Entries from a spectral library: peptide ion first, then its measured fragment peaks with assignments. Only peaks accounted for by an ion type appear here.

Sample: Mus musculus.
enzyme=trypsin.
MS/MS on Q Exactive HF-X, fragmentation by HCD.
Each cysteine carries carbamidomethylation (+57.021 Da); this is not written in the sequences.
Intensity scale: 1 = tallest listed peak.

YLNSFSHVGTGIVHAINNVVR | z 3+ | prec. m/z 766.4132
136.0759; 1.000 <imm. Y> | 785.4648; 0.970 <y7> | 249.1599; 0.904 <a2> | 120.0812; 0.837 <imm. F> | 461.7647; 0.739 <y8^2> | 110.0717; 0.734 <imm. H> | 836.9666; 0.628 <y16^2> | 922.5230; 0.615 <y8> |
714.4264; 0.594 <y6> | 1011.0389; 0.562 <y19^2> | 277.1548; 0.410 <b2> | 675.3826; 0.399 <y13^2> | 793.4495; 0.369 <y15^2> | 175.1194; 0.320 <y1> | 601.3421; 0.318 <y5> | 954.0153; 0.301 <y18^2> |
760.7387; 0.281 <precursor-NH3^3> | 910.5004; 0.258 <y17^2> | 1375.7040; 0.252 <b13> | 724.9218; 0.232 <y14^2> | 200.1399; 0.231 <internal-LN-CO> | 756.8804; 0.213 <b14^2> | 1349.7675; 0.204 <y13> | 1021.5965; 0.199 <y9> |
1276.6279; 0.186 <b12> | 948.4628; 0.173 <b8> | 712.0614; 0.170 <y20^3> | 1002.5313; 0.168 <y19-NH3^2> | 391.1979; 0.161 <b3> | 511.3016; 0.154 <y9^2> | 792.4071; 0.137 <b15^2> | 636.3506; 0.130 <y18^3> |
228.1335; 0.113 <internal-LN> | 760.4102; 0.103 <precursor-H2O^3>
Confidence: 99%